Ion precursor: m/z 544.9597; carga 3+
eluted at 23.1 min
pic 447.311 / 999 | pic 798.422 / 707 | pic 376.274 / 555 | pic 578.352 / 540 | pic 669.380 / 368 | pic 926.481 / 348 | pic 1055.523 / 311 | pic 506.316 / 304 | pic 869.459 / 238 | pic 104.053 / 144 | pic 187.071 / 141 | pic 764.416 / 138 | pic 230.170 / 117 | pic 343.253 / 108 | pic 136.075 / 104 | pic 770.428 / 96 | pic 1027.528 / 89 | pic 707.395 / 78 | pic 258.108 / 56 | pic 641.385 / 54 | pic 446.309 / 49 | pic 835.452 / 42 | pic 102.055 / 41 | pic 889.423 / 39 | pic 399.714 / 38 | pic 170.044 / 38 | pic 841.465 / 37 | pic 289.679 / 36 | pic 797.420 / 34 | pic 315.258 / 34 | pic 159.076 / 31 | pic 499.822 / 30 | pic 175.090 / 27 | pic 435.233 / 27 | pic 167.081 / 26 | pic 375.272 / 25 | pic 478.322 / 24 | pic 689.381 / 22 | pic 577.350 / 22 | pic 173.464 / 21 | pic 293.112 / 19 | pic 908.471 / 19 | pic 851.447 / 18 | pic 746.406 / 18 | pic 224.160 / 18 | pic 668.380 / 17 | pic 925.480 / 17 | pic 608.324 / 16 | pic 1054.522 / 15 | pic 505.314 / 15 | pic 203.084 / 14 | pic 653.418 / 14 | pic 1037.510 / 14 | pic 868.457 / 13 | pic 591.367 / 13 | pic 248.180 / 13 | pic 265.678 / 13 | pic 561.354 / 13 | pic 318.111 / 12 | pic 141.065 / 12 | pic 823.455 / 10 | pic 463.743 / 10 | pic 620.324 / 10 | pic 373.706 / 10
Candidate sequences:
1) (tmt)-LYYEAGEMAK(tmt) 99%
Modifications: a TMT 6/10/11-plex tag on the N-terminus and a TMT 6/10/11-plex tag on K10
Molecular formula: C69[13C]8H119N13[15N]2O21S
Calculated monoisotopic mass: 1631.8635 Da
Error: -3.8 ppm
Source protein: Dihydrolipoamide acetyltransferase component of pyruvate dehydrogenase complex (CTHT_0009610, G0S0D3)
Location: 110-119
Species: Chaetomium thermophilum
Observed mass: 1631.857 Da
Order taken from the database: none
Peak annotations: 102.06 (E immonium), 104.05 (M immonium), 136.08 (Y immonium), 159.08 (int GE-CO), 175.09 (int MA-CO), 187.07 (int GE), 203.08 (int MA), 224.16 (y2++), 230.17 (whole tag), 258.11 (int EAG), 289.68 (y3++), 293.11 (int YE), 315.26 (a1), 318.11 (int GEM), 343.25 (b1), 373.71 (y5-H2O++), 376.27 (y1), 447.31 (y2), 478.32 (a2), 506.32 (b2), 578.35 (y3), 641.39 (a3), 669.38 (b3), 689.38 (y4-H2O), 707.40 (y4), 746.41 (y5-H2O), 764.42 (y5), 770.43 (a4), 798.42 (b4), 835.45 (y6), 841.47 (a5), 851.45 (b5-H2O), 869.46 (b5), 908.47 (b6-H2O), 926.48 (b6), 1027.53 (a7), 1037.51 (b7-H2O), 1055.52 (b7)

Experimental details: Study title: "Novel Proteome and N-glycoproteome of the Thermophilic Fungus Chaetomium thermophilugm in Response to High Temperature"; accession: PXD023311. Organism of origin: Thermochaetoides thermophila. The sample: strain: CGMCC 3.17990; material: mycelium; medium: CCM medium; time: 3 days growth; temperature: 30, 50 and 55 °C mixed in one TMT set; fraction: 17. The proteins were cleaved with trypsin. The instrument in this experiment was Q Exactive Plus; ions were fragmented by HCD.